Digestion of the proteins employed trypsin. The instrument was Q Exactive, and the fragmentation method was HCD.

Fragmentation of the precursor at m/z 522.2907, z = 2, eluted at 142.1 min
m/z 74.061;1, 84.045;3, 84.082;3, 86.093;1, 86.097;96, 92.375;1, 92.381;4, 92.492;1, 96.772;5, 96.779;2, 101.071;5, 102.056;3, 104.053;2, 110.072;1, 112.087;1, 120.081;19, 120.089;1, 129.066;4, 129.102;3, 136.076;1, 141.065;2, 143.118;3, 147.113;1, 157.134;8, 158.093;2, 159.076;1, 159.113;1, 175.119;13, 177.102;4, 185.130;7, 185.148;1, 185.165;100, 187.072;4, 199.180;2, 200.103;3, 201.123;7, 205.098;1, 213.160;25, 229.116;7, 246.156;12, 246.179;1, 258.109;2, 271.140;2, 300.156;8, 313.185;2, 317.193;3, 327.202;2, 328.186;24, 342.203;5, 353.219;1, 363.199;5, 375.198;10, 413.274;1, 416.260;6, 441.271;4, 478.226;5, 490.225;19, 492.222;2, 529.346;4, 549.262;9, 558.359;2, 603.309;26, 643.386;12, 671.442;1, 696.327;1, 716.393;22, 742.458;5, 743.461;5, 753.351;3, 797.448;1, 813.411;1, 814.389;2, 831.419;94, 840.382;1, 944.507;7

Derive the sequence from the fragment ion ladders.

The neutral mass calculated from the precursor m/z 522.2907 and charge 2+ is 1042.567 Da.

The y ladder begins at 19.018 (water plus a proton) and is read from the C-terminus:
y1 175.119: +156.101 = R
y2 246.156: +71.037 = A
y3 375.198: +129.042 = E
y4 490.225: +115.027 = D
y5 603.309: +113.084 = L/I
y6 716.393: +113.084 = L/I
y7 831.419: +115.026 = D
y8 944.507: +113.088 = L/I
Subtract the last y ion from the whole peptide (MH+): 99.07 = V

b series, reading in from the N-terminus, initial value a proton (1.007):
b2 213.160: +212.153 = possibly L/I + V (order not shown)
b3 328.186: +115.026 = D
b4 441.271: +113.085 = L/I

The spectrum matches VIDLLDEAR, whose calculated mass is 1042.566 Da. Caveat: nothing in these steps tells L from I.

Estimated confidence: confident, 99%
Peak annotations: {"84.045": "immonium E-H2O", "86.097": "immonium L/I", "102.056": "immonium E", "112.087": "immonium R-NH3", "158.093": "y1-NH3", "175.119": "y1", "185.165": "a2", "201.123": "internal-ID-CO", "213.160": "b2", "229.116": "internal-ID", "246.156": "y2", "328.186": "b3", "342.203": "internal-IDL", "375.198": "y3", "413.274": "a4", "441.271": "b4", "490.225": "y4", "603.309": "y5", "716.393": "y6", "813.411": "y7-H2O", "814.389": "y7-NH3", "831.419": "y7", "944.507": "y8"}